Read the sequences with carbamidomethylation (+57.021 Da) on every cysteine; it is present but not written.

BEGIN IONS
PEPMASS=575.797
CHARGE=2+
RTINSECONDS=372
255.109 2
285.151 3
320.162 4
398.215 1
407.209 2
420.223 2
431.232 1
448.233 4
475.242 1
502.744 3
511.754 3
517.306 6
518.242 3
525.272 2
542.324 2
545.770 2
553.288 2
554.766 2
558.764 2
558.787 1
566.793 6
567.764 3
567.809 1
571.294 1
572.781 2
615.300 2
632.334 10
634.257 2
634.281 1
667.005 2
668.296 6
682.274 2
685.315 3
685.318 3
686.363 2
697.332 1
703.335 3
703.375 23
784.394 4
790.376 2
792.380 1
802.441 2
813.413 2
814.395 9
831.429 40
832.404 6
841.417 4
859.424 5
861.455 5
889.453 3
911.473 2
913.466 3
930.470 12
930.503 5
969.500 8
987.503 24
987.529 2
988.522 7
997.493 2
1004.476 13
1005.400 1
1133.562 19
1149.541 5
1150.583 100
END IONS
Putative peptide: YGVQADRVDK
Assignment confidence: 99%
Modified residues: none | Chemical formula: C49H79N15O17 | Theoretical neutral mass: 1149.5778 Da | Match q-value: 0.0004 | Taxon: Mus musculus | Measured neutral mass: 1149.579 Da | Stretches of unproven order: none
Fragment assignments: y(4) 517.306, y(5) 632.334, y(6) 703.375, y(7) 831.429, y(8) 930.503, y(9) 987.529, b(3) 320.162, b(6) 634.281, b(7) 790.376, b(8) 889.453, b(9) 1004.476, b(9)^2 502.744, y(5)-NH3 615.300, y(7)-H2O 813.413, y(7)-NH3 814.395, y(7)-H2O^2 407.209, y(8)-NH3 913.466, y(9)-H2O 969.500, a(8) 861.455, p-H2O^2 566.793, p 1150.583

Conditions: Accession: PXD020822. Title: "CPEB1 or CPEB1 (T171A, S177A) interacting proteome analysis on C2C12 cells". organism=Mus musculus. The sample: strain: C2C12; material: myoblast cells; treatment: mVenus antibody immunoprecipitation; time: 48 hours after transfection; medium: DMEM with 10% fetal bovine serum. The peptides come from proteins digested with trypsin. Mass spectrometer: timsTOF Pro.